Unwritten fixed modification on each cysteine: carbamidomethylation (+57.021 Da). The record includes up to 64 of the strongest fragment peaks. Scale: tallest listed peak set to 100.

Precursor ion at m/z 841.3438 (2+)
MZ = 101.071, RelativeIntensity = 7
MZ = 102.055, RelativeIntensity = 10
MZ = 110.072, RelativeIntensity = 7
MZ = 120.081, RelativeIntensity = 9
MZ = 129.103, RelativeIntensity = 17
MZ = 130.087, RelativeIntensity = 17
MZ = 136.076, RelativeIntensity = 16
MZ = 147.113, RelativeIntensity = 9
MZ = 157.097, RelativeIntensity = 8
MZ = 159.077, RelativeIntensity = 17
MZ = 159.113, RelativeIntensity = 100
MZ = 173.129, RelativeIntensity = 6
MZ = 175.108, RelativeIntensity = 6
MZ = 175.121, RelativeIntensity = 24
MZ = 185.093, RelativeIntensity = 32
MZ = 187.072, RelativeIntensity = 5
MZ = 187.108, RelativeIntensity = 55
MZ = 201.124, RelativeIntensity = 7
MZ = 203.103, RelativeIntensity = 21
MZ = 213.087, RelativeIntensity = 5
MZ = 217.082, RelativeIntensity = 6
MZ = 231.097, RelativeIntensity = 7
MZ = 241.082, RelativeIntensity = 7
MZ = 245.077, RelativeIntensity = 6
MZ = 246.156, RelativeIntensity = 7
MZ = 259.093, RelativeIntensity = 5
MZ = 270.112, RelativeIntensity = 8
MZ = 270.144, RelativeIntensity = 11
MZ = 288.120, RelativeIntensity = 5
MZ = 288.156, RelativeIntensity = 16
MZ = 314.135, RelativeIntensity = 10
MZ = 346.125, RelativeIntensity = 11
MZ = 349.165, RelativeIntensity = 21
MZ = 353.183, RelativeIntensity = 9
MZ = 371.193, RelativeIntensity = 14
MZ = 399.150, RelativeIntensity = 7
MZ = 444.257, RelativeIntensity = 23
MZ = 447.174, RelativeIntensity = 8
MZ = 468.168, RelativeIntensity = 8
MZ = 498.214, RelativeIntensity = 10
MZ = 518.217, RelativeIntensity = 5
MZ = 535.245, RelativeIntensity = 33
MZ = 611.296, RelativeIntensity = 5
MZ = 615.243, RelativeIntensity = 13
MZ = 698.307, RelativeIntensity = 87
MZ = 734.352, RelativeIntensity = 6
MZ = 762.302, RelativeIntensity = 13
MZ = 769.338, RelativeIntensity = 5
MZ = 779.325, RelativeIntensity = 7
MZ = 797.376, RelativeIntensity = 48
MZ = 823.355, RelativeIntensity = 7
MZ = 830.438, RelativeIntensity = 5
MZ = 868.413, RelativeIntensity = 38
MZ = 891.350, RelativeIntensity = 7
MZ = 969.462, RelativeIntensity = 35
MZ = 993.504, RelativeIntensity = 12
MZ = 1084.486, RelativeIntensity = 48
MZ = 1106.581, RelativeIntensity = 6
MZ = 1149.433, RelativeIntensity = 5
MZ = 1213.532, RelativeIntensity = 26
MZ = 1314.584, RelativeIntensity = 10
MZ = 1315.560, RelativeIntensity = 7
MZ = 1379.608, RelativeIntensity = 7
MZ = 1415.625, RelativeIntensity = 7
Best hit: EEADGNKM[+15.9949]EEEEGAK
Confidence: 0.90
Modified residues: oxidation on M8
Formula: C65H104N18O32S
Monoisotopic mass: 1680.6785 Da
Error: -3.2 ppm
Share of listed intensity explained: 9%
Cleavages seen: 4 of 14
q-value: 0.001
Species: Homo sapiens
Fragment matches:
y1 147.113
b2 259.093
b8 891.350
b10 1149.433
y1-H2O 129.103
y1-NH3 130.087
y2-NH3 201.124
b2-H2O 241.082
a1 102.055
a2 231.097

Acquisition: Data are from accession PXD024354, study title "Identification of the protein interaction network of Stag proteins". The sample analysed here came from Homo sapiens. Sample details: strain: HCT116 RAD21-mAID-mClover OsTIR1; material: chromatin-bound protein immunoprecipitate. The protease used was trypsin. The data come from Q Exactive. The software merged each recognised isotope cluster into one peak at charge 1.